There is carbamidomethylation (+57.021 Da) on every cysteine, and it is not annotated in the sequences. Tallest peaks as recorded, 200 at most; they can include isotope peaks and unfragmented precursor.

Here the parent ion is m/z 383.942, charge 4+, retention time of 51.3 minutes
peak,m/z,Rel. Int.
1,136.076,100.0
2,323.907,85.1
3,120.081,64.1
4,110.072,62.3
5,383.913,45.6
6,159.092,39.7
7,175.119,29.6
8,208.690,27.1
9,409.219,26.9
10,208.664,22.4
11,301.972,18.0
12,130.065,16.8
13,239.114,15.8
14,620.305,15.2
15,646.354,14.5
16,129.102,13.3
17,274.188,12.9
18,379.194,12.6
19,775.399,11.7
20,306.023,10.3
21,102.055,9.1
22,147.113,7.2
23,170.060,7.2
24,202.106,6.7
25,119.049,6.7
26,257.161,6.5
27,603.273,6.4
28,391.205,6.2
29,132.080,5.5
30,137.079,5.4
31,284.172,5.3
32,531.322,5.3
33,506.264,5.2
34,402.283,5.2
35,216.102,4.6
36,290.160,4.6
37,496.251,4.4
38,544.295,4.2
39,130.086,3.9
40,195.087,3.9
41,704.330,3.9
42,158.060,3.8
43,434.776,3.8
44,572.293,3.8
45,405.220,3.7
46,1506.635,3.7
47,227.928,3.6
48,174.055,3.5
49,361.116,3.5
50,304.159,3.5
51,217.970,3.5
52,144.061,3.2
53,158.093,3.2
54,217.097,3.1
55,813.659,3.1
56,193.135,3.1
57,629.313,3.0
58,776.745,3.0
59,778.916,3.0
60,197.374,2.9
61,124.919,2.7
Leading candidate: HTLGYWEDEKVR - 0.99
Mods: none | Chemical formula: C69H101N19O21 | Bonds covered: 8 of 11 | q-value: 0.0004 | Species: Arabidopsis thaliana | Precursor neutral mass: 1531.739 Da | Stretches of unproven order: H1-T2, L3-G4, Y5-W6
Assigned peaks:
immonium E	102.055
immonium H	110.072
immonium Y	136.076
immonium Y isotope	137.079
y1-NH3	158.093
immonium W	159.092
y1	175.119
b2	239.114
y2-NH3	257.161
y2	274.188
y6-H2O++	379.194
b4-H2O	391.205
y3	402.283
b4	409.219
y4	531.322
y5	646.354
y6	775.399

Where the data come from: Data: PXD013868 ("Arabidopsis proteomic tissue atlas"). Sample origin: Arabidopsis thaliana. Sample conditions: strain: Columbia-0; genotype: wild type. Proteolysis was carried out with trypsin. Which instrument and fragmentation? Q Exactive HF and HCD.